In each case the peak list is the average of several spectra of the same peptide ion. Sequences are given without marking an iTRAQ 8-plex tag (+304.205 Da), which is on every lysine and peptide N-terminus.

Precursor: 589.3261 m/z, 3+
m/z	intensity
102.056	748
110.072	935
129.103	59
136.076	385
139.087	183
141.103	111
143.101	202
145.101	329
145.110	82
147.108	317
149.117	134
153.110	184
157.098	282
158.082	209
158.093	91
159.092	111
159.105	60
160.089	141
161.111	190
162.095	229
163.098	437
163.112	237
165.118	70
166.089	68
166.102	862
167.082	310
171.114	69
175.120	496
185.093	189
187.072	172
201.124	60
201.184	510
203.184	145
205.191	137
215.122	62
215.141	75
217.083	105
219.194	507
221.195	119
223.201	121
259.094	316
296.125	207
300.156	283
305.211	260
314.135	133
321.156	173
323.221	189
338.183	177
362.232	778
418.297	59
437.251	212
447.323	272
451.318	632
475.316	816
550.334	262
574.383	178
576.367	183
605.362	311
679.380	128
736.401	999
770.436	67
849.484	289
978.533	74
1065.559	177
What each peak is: E immonium (102.056), Y immonium (136.076), y1-NH3 (158.093), y1 (175.120), EPS-H2O internal (296.125), ELG internal (300.156), cleaved tag (305.211), EPS internal (314.135), y2-NH3 (321.156), y2 (338.183), b1 (362.232), y3 (437.251), a2 (447.323), b2 (475.316), y4 (550.334), a3 (576.367), y5 (679.380), y6 (736.401), b5-H2O (770.436), y7 (849.484), y8 (978.533), y9 (1065.559)
Suggested sequence: GLEPSELGELVYR (very high)
Mods: only the fixed ones
Formula: C72[13C]7H128N19[15N]O25
Monoisotopic mass: 1764.9565 Da
Explained intensity: 43%
Bond coverage: 11 of 12
Protein's organism: Escherichia coli
Order not shown by the fragments: E3-P4

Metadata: Sample origin: Escherichia coli. Acquired with HCD fragmentation.